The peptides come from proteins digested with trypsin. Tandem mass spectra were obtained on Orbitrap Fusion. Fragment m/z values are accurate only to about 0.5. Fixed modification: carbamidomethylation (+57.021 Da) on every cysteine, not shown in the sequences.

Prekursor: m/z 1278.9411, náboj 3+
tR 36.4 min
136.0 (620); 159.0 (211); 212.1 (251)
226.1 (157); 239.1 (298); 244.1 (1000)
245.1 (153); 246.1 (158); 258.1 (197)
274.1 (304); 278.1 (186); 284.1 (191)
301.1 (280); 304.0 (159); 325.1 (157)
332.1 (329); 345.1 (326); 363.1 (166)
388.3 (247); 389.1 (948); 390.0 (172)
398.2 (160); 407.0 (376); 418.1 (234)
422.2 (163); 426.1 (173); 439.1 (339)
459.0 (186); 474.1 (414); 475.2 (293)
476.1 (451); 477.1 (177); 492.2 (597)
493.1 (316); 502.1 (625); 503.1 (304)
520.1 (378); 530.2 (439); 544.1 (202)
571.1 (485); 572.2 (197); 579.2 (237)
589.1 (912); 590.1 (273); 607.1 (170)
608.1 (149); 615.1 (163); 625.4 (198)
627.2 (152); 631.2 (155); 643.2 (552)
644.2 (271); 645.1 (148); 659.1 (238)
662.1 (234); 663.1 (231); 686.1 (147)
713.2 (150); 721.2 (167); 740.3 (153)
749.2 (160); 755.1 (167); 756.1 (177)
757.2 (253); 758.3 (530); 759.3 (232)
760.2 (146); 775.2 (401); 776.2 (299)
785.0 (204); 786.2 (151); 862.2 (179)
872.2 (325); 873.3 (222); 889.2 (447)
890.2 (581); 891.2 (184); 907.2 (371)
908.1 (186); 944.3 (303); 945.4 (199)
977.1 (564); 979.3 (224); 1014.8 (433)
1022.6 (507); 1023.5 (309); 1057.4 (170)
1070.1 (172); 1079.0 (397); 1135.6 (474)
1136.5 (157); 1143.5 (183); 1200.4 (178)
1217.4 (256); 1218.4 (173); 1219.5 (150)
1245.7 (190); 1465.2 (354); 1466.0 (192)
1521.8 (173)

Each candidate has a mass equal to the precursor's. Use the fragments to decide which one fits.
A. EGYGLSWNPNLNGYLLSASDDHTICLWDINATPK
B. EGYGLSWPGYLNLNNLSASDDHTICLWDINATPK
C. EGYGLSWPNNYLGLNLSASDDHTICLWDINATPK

A, peptide EGYGLSWNPNLNGYLLSASDDHTICLWDINATPK. Matches among the b and y ions: 20 for A, 18 for B and 18 for C.

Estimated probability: 99%
Peak identities: 244.1 (y2), 389.1 (b4-H2O), 589.1 (b6-H2O), 502.1 (b5-H2O), 136.0 (imm. Y), 643.2 (y6), 758.3 (y7), 1022.6 (y18^2), 1135.6 (y20^2), 530.2 (y5), 1014.8 (y27^3), 775.2 (b7-H2O), 1079.0 (y19^2), 520.1 (b5), 407.0 (b4), 907.2 (b8), 1465.2 (y26^2), 345.1 (y3), 944.3 (y8), 590.1 (b6-H2O 13C), 644.2 (y6 13C), 1217.4 (y10), 579.2 (a6), 759.3 (y7 13C), 159.0 (imm. W), 785.0 (y13^2), 945.4 (y8 13C), 1245.7 (y22^2), 908.1 (b8 13C), 1200.4 (y10-NH3), 1521.8 (y27^2), 1218.4 (y10 13C), 390.0 (b4-H2O 13C), 607.1 (b6), 1057.4 (y9), 398.2 (y4-H2O), 226.1 (y2-H2O), 740.3 (y7-H2O)